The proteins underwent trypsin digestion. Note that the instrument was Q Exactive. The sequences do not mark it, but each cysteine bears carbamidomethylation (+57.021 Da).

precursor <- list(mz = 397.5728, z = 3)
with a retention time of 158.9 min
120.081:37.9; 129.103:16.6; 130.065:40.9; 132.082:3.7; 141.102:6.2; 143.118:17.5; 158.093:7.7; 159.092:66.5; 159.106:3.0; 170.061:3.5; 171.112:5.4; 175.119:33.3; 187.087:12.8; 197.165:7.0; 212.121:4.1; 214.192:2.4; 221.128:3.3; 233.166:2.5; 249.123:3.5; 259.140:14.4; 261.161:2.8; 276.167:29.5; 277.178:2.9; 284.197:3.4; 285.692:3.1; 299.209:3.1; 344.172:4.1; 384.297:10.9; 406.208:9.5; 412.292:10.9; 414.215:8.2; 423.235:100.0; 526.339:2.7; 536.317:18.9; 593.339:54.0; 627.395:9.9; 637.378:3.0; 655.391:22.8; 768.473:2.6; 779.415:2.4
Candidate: KLGLWGLFTR
Estimated probability: 99%
Modifications: none
Molecular formula: C58H91N15O12
Theoretical neutral mass: 1189.6972 Da
Precursor error: -0.5 ppm
Cleavages seen: 7 of 9
Stretches of unproven order: K1-G3
Peaks accounted for: y1 at 175.119 | y2 at 276.167 | y3 at 423.235 | y3^2 at 212.121 | y4 at 536.317 | y5 at 593.339 | y6 at 779.415 | b3 at 299.209 | b4 at 412.292 | b6 at 655.391 | b7 at 768.473 | y1-NH3 at 158.093 | y2-NH3 at 259.140 | y3-NH3 at 406.208 | b3-H2O^2 at 141.102 | b6-H2O at 637.378 | a2 at 214.192 | a4 at 384.297 | a6 at 627.395 | int LG-CO at 143.118 | int LG at 171.112 | int FT-CO at 221.128 | int LF-CO at 233.166 | int FT at 249.123 | int LF at 261.161 | int LGL at 284.197 | int GLWG at 414.215 | imm. F at 120.081 | imm. W at 159.092